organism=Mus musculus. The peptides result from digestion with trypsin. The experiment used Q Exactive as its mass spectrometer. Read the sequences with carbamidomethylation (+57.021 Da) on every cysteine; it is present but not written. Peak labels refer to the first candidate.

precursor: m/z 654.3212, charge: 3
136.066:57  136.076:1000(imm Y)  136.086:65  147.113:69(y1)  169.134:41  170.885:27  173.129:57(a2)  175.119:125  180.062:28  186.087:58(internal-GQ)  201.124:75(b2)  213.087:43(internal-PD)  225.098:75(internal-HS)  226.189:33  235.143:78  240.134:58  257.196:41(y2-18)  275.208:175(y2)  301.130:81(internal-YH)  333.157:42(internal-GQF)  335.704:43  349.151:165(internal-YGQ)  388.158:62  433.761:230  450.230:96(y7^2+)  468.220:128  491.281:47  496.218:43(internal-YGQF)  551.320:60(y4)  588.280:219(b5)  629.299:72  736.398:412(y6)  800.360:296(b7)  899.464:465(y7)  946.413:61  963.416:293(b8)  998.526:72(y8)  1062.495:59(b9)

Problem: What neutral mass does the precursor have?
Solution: It comes to 1959.942 Da, via (m/z − 1.00728) × 3.

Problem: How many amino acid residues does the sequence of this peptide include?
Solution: A total of 16 residues.

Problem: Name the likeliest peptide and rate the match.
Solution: VTYHSPDYVYGQFEKK - 99%

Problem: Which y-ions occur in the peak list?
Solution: y1, y2, y4, y6, y7 and y8.